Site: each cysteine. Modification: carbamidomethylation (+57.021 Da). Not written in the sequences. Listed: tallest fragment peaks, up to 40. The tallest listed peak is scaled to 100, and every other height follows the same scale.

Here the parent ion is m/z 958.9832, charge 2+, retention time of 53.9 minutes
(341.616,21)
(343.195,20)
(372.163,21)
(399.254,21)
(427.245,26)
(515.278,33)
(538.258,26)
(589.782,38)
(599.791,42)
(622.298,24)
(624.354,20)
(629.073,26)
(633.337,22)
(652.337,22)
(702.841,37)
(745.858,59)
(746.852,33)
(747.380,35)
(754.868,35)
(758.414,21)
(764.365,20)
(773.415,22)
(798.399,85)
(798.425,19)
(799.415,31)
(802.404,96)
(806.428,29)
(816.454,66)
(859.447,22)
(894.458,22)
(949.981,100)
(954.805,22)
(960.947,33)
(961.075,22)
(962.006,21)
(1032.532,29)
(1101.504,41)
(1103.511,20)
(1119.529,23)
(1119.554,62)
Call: EAILSHFSTDPVAASIMK
Certainty: probable
Chemical formula: C85H137N21O27S
Mass error: -10.2 ppm
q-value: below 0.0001
Neutral mass: 1915.952 Da
Fragment ions: parent-18^2+ 949.981, y15^2+ 802.404, b7 798.399, y8 816.454, y11 1119.554, y14^2+ 745.858, b11^2+ 599.791, b10 1101.504, b15-18^2+ 754.868, y8-17 799.415, y10 1032.532, b4 427.245, y17^2+ 894.458, b6-18 633.337, a4 399.254, SHF internal 372.163, AASI internal 343.195

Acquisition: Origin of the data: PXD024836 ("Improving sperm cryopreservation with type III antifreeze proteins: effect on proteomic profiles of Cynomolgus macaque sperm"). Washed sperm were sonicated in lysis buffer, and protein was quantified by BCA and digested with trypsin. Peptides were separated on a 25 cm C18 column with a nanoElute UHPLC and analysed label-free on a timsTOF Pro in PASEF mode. Cleaved with trypsin. MS/MS acquired on timsTOF Pro.